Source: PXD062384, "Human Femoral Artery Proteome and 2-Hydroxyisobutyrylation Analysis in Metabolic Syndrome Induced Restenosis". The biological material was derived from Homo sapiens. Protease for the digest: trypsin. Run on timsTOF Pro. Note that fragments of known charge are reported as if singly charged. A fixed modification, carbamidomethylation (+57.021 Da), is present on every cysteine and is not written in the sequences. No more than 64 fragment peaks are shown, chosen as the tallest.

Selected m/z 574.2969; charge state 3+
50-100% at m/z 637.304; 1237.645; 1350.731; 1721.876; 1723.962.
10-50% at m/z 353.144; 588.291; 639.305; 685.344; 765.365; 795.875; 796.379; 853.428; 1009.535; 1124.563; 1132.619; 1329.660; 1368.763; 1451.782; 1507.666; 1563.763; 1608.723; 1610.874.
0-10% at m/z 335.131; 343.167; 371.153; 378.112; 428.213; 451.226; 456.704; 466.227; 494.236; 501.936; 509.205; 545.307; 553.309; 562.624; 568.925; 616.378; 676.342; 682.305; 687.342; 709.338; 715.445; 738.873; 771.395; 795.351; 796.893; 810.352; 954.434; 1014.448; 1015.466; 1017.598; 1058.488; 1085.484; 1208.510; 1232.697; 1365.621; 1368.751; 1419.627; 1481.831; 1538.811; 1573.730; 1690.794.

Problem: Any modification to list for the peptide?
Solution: Yes, the following: cyclisation to pyroglutamate on the N-terminus.

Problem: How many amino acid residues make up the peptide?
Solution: It contains 15 residues.

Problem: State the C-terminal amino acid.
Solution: R, arginine.

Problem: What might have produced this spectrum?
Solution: (pyro)-QASTLIDRPAPHFER - almost certain

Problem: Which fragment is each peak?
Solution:
y3 +FER 451.226
y4 +H 588.291
y5 +P 685.344
y7 +PA 853.428
y8 +R 1009.535
y9 +D 1124.563
y10 +I 1237.645
y11 +L 1350.731
y12 +T 1451.782
y13 +S 1538.811
b4 371.153
b4-H2O 353.144
b5-H2O 466.227

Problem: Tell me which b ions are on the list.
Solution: b4.

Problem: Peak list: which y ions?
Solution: y3, y4, y5, y7, y8, y9, y10, y11, y12 and y13.

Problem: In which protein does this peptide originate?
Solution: Band 4.1-like protein 2 (EPB41L2, O43491), residues 527 to 541.

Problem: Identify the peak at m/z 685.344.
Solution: The identity of the m/z 685.344 peak is y5: the last 5 residues (PHFER), charge 1+.